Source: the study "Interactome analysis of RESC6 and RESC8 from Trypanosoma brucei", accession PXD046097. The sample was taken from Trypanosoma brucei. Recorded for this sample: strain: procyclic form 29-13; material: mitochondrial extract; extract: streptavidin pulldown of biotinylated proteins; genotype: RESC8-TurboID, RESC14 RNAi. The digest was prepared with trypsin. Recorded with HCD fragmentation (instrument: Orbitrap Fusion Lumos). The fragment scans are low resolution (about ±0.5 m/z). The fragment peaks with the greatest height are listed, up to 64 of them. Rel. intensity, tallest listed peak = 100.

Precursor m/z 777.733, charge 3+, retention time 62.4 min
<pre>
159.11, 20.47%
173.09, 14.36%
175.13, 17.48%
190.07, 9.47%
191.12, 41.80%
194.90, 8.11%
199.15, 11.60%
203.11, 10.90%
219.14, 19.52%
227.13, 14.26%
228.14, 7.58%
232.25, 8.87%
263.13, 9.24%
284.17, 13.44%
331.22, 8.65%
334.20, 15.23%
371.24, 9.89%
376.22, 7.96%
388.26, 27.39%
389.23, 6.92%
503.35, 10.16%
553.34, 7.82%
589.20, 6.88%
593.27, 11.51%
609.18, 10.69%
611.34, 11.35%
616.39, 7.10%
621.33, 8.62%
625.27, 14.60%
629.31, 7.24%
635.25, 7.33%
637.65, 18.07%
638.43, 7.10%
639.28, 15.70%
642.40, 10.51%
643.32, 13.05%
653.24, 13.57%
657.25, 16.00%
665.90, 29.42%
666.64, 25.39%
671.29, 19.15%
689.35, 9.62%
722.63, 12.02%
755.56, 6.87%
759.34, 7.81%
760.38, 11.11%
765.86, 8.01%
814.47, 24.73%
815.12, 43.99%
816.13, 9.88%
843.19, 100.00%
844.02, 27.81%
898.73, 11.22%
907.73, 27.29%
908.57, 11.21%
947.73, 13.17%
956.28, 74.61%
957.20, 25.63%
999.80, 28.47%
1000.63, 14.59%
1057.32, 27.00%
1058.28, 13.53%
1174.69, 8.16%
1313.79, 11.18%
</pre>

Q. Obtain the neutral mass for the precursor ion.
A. 2330.177 Da, found by subtracting 1.00728 from the m/z and multiplying the difference by 3.

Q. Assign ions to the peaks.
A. 175.13 -> y1 | 331.22 -> y2 | 388.26 -> y3 | 194.90 -> y3++ | 503.35 -> y4 | 609.18 -> y11++ | 637.65 -> y12++ | 665.90 -> y13++ | 722.63 -> y14++ | 765.86 -> y15++ | 814.47 -> y16++ | 843.19 -> y17++ | 907.73 -> y18++ | 956.28 -> y19++ | 999.80 -> y20++ | 1057.32 -> y21++ | 219.14 -> b2 | 334.20 -> b3 | 371.24 -> y3-NH3 | 642.40 -> y6-NH3 | 755.56 -> y7-NH3 | 629.31 -> b6-H2O | 671.29 -> b14-H2O++ | 191.12 -> a2 | 389.23 -> y3 13C

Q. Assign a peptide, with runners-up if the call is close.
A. AFDSPEGPSIGGPFSLIGVDGRR (prob. 0.99)

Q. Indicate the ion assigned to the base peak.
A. m/z 843.19 is labelled y17++, which refers to the last 17 residues (GPSIGGPFSLIGVDGRR), charge 2+.

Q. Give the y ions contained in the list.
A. y1, y2, y3, y4, y11, y12, y13, y14, y15, y16, y17, y18, y19, y20 and y21.

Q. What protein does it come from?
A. Electon transport protein SCO1/SCO2, putative (Tb09.160.1140, Q38FS2), residues 105 to 127.

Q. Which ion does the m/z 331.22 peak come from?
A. At m/z 331.22 the ion is y2, which denotes the last 2 residues (RR), charge 1+.